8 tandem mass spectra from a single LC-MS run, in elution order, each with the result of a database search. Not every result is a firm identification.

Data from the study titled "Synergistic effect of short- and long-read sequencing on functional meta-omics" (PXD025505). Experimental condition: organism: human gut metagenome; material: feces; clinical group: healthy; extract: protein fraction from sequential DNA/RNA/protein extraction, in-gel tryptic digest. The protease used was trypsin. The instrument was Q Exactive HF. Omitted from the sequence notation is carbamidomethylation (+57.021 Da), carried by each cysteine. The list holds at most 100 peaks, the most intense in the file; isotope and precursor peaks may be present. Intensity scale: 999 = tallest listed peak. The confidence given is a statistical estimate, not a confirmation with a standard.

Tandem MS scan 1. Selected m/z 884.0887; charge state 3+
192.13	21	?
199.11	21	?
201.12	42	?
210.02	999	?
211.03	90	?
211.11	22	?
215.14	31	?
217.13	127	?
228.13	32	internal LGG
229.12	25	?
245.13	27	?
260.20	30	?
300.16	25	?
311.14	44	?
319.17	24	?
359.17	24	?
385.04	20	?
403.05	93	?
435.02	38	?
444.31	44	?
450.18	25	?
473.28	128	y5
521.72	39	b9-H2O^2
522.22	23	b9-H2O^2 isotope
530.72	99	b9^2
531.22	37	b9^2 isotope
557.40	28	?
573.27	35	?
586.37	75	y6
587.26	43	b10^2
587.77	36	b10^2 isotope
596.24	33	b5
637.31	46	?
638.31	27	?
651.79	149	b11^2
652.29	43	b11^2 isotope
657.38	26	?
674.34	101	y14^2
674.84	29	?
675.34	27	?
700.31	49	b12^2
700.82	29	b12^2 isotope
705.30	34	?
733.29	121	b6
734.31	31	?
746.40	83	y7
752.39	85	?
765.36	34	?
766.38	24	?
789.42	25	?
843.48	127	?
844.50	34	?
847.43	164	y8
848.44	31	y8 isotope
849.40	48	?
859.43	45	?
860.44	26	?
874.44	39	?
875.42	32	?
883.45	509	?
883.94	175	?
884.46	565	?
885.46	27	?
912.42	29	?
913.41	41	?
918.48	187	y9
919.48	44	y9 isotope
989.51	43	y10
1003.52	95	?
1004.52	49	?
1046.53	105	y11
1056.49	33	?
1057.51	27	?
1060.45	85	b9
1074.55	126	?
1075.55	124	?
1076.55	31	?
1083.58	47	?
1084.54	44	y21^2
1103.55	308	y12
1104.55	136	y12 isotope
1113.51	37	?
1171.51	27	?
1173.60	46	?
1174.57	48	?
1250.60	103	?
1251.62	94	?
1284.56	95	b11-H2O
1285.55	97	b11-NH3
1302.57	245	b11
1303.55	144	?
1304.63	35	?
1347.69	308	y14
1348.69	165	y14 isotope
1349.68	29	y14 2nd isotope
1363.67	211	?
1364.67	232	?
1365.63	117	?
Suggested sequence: NETHNHPTEIEPFGGAATCLGGAIR via the M+1 peak
Conf.: more likely than not, 65%
Other candidates: NETHNHPTEIEPFGGAATCIGGAIR via the M+1 peak [less likely, 30%]

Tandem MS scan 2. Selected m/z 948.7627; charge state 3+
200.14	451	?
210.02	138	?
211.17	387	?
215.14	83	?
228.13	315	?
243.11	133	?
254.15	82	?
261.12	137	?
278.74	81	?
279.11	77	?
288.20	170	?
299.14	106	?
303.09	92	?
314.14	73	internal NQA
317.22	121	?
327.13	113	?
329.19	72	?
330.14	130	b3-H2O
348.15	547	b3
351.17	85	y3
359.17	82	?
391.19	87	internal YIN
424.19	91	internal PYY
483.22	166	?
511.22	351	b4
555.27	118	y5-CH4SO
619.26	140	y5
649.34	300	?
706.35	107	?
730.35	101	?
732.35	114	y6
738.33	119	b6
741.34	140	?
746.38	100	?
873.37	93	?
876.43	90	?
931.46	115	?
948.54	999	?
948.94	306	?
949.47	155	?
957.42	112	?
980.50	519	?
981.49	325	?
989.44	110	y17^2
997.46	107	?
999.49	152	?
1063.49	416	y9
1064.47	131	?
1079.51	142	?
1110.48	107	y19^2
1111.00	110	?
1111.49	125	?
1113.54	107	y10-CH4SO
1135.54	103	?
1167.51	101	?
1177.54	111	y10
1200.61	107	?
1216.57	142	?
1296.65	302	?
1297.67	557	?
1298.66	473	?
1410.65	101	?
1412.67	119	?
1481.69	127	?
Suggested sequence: SPYYINQADFVACHNPAYIHMGM[Oxidation]K via the M+1 peak
Conf.: more likely than not, 70%
Other candidates: SPYYINQADFVACHNPAYIHM[Oxidation]GMK via the M+1 peak [less likely, 15%]

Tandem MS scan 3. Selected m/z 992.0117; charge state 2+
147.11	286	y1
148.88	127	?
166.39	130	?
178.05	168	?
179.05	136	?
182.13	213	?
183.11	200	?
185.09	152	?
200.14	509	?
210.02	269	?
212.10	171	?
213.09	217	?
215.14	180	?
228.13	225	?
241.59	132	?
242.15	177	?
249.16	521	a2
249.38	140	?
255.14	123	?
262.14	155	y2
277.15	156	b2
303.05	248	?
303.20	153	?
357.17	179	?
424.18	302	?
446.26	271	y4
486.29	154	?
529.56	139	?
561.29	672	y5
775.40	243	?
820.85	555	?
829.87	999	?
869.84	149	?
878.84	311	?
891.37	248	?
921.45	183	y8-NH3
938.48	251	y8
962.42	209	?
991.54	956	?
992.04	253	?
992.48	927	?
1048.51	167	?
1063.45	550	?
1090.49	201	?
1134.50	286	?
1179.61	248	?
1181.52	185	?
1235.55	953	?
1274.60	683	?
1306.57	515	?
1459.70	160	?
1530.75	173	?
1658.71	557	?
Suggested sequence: YIADNNIQLYTIN[Deamidated]AIDK
Conf.: highly likely, 90%

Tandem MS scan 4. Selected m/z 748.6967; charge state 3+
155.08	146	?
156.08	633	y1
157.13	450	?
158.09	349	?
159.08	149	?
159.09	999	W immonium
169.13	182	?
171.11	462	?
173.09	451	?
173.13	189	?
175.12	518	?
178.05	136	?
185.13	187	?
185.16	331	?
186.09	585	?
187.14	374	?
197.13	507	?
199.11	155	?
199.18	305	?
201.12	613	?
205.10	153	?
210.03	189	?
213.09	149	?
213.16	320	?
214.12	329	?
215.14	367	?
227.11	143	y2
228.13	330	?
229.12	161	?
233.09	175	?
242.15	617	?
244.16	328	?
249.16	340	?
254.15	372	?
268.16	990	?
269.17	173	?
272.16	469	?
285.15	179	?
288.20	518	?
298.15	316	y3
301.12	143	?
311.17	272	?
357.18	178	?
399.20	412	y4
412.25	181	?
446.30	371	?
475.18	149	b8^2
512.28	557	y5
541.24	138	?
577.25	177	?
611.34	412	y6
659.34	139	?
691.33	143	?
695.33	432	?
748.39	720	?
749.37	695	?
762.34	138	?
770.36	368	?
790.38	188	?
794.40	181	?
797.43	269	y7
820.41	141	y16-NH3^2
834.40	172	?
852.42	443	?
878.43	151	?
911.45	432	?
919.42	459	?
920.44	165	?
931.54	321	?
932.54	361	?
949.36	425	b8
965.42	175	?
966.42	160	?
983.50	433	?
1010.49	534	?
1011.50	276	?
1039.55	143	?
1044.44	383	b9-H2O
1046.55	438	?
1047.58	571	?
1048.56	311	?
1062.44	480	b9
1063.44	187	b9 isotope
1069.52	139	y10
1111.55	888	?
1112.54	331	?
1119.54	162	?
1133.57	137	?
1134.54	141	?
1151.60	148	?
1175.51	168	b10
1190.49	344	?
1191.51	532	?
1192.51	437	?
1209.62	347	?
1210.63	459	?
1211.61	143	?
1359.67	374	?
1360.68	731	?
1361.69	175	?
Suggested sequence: WYHTCGGSLIANSWVLTAAH
Conf.: almost certain, 99%

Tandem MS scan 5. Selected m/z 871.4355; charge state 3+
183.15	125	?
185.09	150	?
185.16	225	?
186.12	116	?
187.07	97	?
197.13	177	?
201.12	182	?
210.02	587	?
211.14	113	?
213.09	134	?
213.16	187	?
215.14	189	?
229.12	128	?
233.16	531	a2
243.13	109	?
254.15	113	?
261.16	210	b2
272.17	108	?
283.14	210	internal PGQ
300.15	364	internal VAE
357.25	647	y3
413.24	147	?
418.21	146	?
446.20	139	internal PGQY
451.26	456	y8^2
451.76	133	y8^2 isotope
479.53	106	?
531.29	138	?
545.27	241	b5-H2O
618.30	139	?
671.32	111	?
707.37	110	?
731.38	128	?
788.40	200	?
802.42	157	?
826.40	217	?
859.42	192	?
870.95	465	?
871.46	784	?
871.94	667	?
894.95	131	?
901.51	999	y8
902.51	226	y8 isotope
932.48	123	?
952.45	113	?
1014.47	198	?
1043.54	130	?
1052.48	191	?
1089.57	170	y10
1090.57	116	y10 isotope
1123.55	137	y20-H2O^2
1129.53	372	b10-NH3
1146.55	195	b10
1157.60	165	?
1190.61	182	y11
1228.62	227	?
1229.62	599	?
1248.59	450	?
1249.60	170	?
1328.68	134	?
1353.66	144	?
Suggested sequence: FLSQSFHVAEQFTGMPGQYVPLK via the M+1 peak
Conf.: about even, 60%
Other candidates: FLSQSFHVAEQ[Deamidated]FTGMPGQYVPLK [less likely, 30%]

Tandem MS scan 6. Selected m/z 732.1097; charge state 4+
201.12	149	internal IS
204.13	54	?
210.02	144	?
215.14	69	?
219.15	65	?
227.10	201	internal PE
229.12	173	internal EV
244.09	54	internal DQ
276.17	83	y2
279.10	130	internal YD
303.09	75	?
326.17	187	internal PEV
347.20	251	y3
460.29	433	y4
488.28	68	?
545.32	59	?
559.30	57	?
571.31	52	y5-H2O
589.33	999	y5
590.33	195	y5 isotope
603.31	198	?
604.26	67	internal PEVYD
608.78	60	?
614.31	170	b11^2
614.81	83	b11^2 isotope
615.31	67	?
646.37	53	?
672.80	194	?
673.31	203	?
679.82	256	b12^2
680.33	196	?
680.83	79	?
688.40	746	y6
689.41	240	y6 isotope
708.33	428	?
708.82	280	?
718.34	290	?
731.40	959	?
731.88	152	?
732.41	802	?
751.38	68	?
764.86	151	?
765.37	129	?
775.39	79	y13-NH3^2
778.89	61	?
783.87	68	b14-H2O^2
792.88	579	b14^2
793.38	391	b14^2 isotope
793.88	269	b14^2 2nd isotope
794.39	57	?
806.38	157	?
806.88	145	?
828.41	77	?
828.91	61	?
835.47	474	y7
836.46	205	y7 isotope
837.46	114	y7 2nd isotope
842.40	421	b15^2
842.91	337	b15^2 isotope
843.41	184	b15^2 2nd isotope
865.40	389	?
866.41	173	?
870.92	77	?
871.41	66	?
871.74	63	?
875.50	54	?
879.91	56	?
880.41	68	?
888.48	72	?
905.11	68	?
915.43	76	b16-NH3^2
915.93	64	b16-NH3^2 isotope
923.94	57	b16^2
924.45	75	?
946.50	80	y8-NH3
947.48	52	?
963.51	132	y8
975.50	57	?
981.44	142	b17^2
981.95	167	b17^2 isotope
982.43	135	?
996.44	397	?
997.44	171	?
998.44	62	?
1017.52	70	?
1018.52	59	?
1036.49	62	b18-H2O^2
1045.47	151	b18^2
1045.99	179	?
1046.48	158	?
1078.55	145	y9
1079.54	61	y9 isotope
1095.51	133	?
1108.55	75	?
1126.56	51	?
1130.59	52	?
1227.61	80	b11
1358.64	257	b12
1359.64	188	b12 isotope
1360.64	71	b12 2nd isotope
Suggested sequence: TPSPISHLHEQMPEVYDQFVEIATR via the M+1 peak
Conf.: almost certain, 99%

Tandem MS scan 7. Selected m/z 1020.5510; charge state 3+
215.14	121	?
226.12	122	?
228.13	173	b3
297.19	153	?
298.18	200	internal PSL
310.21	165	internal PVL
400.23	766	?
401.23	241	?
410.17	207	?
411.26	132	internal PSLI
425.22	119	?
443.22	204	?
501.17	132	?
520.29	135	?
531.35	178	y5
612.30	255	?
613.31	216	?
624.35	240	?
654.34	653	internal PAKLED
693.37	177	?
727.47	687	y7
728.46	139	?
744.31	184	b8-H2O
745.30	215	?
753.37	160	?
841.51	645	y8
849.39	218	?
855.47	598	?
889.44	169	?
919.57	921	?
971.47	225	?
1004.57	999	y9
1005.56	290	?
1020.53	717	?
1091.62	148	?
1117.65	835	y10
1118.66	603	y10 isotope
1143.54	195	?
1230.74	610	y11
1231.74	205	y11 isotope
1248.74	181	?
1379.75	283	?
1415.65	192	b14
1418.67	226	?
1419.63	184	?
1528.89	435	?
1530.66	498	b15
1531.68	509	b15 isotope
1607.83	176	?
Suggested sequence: GGICTMAADPAKLEDPSLIIYNPVLTLGK via the M+2 peak
Conf.: highly likely, 90%

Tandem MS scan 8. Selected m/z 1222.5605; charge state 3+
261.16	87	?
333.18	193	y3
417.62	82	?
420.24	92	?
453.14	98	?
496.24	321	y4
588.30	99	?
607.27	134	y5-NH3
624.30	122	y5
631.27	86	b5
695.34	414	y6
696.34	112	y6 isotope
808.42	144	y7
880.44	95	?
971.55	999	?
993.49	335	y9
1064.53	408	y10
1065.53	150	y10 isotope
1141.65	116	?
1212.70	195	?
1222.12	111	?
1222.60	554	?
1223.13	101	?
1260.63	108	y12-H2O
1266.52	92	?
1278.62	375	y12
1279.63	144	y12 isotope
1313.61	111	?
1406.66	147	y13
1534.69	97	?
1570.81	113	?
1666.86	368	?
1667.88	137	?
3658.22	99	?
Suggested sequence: EVECLYEYLDNWDQTTAQQDVANALAQYGEK via the M+1 peak
Conf.: more likely than not, 80%
Other candidates: EVECLYEYLDN[Deamidated]WDQTTAQQDVANALAQYGEK [less likely, 5%]